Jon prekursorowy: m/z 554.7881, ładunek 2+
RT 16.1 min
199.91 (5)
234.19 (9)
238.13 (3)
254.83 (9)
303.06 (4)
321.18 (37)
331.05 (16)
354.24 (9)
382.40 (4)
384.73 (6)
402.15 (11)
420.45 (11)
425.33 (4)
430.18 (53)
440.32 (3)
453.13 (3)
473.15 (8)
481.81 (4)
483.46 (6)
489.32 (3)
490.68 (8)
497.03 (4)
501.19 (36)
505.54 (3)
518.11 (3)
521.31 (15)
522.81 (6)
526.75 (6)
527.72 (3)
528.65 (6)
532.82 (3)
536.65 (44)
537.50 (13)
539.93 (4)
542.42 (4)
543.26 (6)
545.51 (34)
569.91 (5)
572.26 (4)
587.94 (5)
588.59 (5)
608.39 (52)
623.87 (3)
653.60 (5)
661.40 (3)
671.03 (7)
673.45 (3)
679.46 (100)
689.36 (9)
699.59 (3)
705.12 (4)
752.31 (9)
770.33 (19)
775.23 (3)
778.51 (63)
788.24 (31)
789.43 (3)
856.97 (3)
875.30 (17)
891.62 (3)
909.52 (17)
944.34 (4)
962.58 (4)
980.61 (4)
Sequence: GAAMVASTVSSK, probability 99%
Theoretical neutral mass: 1107.5594 Da
Precursor mass error: +2.0 ppm
Matched intensity: 69%
Bond coverage: 9 of 11
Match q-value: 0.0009
Precursor neutral mass: 1107.562 Da
Stretches of unproven order: G1-A2, S11-K12
What each peak is: 679.46 y7+ | 778.51 y8+ | 430.18 b5+ | 608.39 y6+ | 321.18 y3+ | 501.19 b6+ | 545.51 prec-H2O++ | 788.24 b9+ | 770.33 b9-H2O+ | 875.30 b10+ | 909.52 y9+ | 331.05 b4+ | 521.31 y5+ | 420.45 y4+ | 402.15 a5+ or y4-H2O+ | 689.36 b8+ | 234.19 y2+ | 490.68 y10++ | 980.61 y10+ | 789.43 b9+ M+1 | 891.62 y9-H2O+

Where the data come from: Sample conditions: organism: Thraustochytrium sp; strain: ATCC 26185; material: cells; treatment: NaCl 0 g/L. The sample was digested using trypsin. Precursors were fragmented using CID. MS2 resolution: low (0.5 m/z tolerance).